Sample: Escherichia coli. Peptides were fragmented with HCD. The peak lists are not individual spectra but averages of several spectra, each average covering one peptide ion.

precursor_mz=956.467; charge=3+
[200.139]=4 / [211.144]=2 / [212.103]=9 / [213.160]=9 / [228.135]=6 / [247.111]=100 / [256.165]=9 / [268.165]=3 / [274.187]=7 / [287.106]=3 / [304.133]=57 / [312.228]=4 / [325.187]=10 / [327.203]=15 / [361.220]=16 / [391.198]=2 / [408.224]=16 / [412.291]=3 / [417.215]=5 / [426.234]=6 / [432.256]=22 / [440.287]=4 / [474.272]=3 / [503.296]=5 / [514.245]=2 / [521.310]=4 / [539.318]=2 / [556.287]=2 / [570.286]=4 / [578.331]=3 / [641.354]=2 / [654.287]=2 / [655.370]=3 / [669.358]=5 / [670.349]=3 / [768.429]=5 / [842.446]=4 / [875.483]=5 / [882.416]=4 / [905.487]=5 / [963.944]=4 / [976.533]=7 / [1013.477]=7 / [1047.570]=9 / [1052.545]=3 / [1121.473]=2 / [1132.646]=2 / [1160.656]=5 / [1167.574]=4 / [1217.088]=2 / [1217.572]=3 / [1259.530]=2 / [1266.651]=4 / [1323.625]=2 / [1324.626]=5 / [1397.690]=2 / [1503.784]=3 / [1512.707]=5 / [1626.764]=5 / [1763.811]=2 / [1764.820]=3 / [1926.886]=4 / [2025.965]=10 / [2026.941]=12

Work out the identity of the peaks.
NL-28 internal 200.139
PN internal 212.103
NL internal 228.135
y2 247.111
b3 256.165
IGP internal 268.165
y3 304.133
PNL internal 325.187
b4 327.203
y4 417.215
PNLT internal 426.234
NHYV internal 514.245
PNLTI internal 539.318
b7 570.286
a8 641.354
b8 669.358
b9 768.429
y8 842.446
b17^2 882.416
b10 905.487
b18^2 963.944
b19^2 1013.477
b11 1052.545
b12 1167.574
b23-18^2 1217.088
b23-17^2 1217.572
b13 1266.651
b14 1397.690
b15 1512.707
b16 1626.764
b17 1763.811
b17 iso1 1764.820
b18 1926.886
b19 2025.965
b19 iso1 2026.941

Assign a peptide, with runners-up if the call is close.
ALAAGADVVHFDVMDNHYVPNLTIGPM - confident, 99%

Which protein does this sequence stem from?
Ribulose-phosphate 3-epimerase (rpe, P0AG07), residues 25 to 51.

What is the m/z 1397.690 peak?
The peak at m/z 1397.690 is the ion b14, which here means the first 14 residues (ALAAGADVVHFDVM), charge 1+.

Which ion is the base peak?
The peak at m/z 247.111 is assigned to y2, which represents the last 2 residues (PM), charge 1+.